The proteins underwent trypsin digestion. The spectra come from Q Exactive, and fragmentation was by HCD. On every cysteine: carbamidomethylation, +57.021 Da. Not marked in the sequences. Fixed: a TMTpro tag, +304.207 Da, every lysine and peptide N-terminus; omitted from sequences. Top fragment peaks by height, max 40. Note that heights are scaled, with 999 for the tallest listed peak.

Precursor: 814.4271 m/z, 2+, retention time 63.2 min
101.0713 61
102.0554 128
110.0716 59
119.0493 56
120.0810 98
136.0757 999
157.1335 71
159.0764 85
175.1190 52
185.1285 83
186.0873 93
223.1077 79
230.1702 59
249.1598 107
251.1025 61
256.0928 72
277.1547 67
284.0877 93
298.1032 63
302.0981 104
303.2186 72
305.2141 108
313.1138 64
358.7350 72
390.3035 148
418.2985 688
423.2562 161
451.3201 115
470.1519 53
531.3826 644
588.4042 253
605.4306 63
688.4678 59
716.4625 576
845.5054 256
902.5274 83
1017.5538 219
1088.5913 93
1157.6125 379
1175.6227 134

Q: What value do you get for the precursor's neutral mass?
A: Multiplying (m/z − 1.00728) by 2 gives a neutral mass of 1626.840 Da.

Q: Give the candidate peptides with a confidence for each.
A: ILGQEGDASYLAS - 99%

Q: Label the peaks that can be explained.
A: 418.30 b1+; 531.38 b2+; 588.40 b3+; 716.46 b4+; 845.51 b5+; 902.53 b6+; 1017.55 b7+; 1088.59 b8+; 1175.62 b9+; 159.08 y2-H2O+; 1157.61 b9-H2O+; 390.30 a1+; 688.47 a4+; 157.13 internal-LA-CO; 185.13 internal-LA; 186.09 internal-GQ; 223.11 internal-SY-CO; 249.16 internal-YL-CO; 251.10 internal-SY; 277.15 internal-YL; 284.09 internal-EGD-H2O; 302.10 internal-EGD; 101.07 imm. Q; 102.06 imm. E; 136.08 imm. Y; 305.21 whole tag

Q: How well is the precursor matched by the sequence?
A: Expected m/z 814.4286; deviation -1.8 ppm.

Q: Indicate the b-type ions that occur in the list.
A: b1, b2, b3, b4, b5, b6, b7, b8 and b9.

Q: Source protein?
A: Interleukin enhancer-binding factor 2 (ILF2, Q12905), residues 329 to 341.